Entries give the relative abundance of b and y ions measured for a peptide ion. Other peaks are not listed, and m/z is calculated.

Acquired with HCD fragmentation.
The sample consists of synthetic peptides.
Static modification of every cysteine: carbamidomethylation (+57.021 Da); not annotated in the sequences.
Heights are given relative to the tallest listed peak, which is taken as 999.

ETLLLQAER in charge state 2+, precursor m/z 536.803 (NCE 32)
175.119 89 y1
231.098 102 b2
252.132 4 y4++
304.162 41 y2
308.674 21 y5++
344.182 103 b3
365.216 13 y6++
375.199 197 y3
421.758 7 y7++
457.266 30 b4
503.257 565 y4
570.350 4 b5
616.341 999 y5
729.425 510 y6
842.509 256 y7
943.557 19 y8

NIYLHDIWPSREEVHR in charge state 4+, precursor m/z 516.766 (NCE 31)
175.119 105 y1
228.134 44 b2
312.178 11 y2
337.177 47 y8+++
391.198 6 b3
411.246 25 y3
456.736 37 y7++
475.241 8 y11+++
505.262 999 y8++
520.927 498 y12+++
540.289 10 y4
558.622 119 y13+++
598.302 228 y9++
612.976 225 y14+++
650.671 39 y15+++
654.844 202 y10++
712.357 351 y11++
756.367 28 b6
780.887 223 y12++
837.429 55 y13++
869.452 24 b7

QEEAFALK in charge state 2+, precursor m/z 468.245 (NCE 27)
147.113 777 y1
239.655 33 y4++
258.108 126 b2
260.197 545 y2
331.234 999 y3
339.695 14 y6++
387.151 18 b3
458.188 15 b4
478.302 844 y4
549.340 767 y5
605.257 15 b5
676.294 35 b6
678.382 959 y6
807.425 206 y7

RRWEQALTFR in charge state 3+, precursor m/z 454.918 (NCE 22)
157.108 98 b2++
175.119 558 y1
250.148 86 b3++
314.669 719 b4++
378.699 202 b5++
414.217 126 b6++
423.235 491 y3
470.759 230 b7++
521.283 742 b8++
536.319 389 y4
594.817 999 b9++
603.823 252 y9++
607.356 318 y5
735.415 271 y6

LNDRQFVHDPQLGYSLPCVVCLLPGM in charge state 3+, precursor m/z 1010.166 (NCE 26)
207.080 24 y2
304.133 676 y3
417.217 44 y4
732.373 21 b12++
789.400 49 y7
842.416 55 b14++
873.458 50 b7
885.932 28 b15++
942.474 181 b16++
1010.517 999 b8
1071.015 85 b18++
1120.549 104 b19++
1125.544 79 b9
1145.552 25 y10
1170.084 125 b20++
1222.596 19 b10
1250.099 103 b21++
1265.618 17 y22++
1306.641 216 b22++
1343.669 18 y23++
1350.655 17 b11
1363.183 373 b23++
1463.739 20 b12
1520.760 21 b13
1883.940 20 b16

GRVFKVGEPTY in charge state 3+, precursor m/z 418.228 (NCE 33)
182.081 999 y1
214.130 124 b2
283.129 65 y2
294.684 17 b5++
313.198 94 b3
344.219 88 b6++
372.729 60 b7++
380.182 18 y3
437.251 214 b8++
460.267 381 b4
485.777 175 b9++
536.301 68 b10++
588.362 319 b5
687.430 83 b6
744.452 70 b7
873.494 253 b8

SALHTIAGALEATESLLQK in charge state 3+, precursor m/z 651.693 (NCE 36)
147.113 141 y1
159.076 10 b2
275.171 198 y2
388.255 270 y3
409.219 149 b4
411.727 65 b9++
468.269 39 b10++
501.340 116 y4
510.267 303 b5
532.790 40 b11++
588.372 346 y5
623.351 202 b6
694.388 221 b7
717.414 266 y6
751.410 424 b8
818.462 369 y7
822.447 999 b9
889.499 311 y8
935.531 214 b10
1018.542 156 y9
1064.573 99 b11

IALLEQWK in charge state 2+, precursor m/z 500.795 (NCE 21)
147.113 278 y1
185.128 908 b2
298.213 243 b3
408.734 257 y6++
590.293 311 y4
703.377 444 y5
816.461 999 y6
887.499 372 y7

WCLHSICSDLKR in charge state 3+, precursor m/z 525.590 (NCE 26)
175.119 129 y1
208.653 206 y3++
266.166 25 y4++
299.134 21 b4++
303.214 85 y2
309.682 90 y5++
342.650 76 b5++
347.117 222 b2
389.697 229 y6++
399.192 28 b6++
416.298 155 y3
446.239 88 y7++
460.201 23 b3
489.755 177 y8++
531.325 162 y4
558.285 558 y9++
580.237 30 b9++
597.260 25 b4
614.827 880 y10++
618.357 414 y5
684.292 75 b5
694.842 999 y11++
778.388 375 y6
797.376 35 b6
891.472 89 y7
978.504 209 y8
1159.466 65 b9

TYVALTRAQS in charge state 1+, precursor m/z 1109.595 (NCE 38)
234.108 28 y2
265.118 999 b2
305.146 27 y3
364.187 870 b3
435.224 413 b4
461.247 114 y4
548.308 83 b5
562.294 47 y5
649.356 27 b6
675.378 60 y6
746.416 44 y7
805.457 212 b7
845.484 23 y8
876.494 48 b8
1004.552 79 b9
1008.547 38 y9

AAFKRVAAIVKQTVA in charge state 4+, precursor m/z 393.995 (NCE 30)
143.081 587 b2
189.123 71 y2
337.211 333 b6++
372.729 286 b7++
408.248 918 b8++
415.261 210 y8++
428.603 252 b12+++
428.610 252 y12+++
462.286 485 b13+++
464.790 999 b9++
514.324 732 b10++
546.325 106 y5
578.364 321 y11++
578.372 321 b11++
642.401 358 b12++
642.411 358 y12++
673.414 510 b6
744.452 160 b7
815.489 317 b8
928.573 503 b9
999.620 81 y10
1027.641 439 b10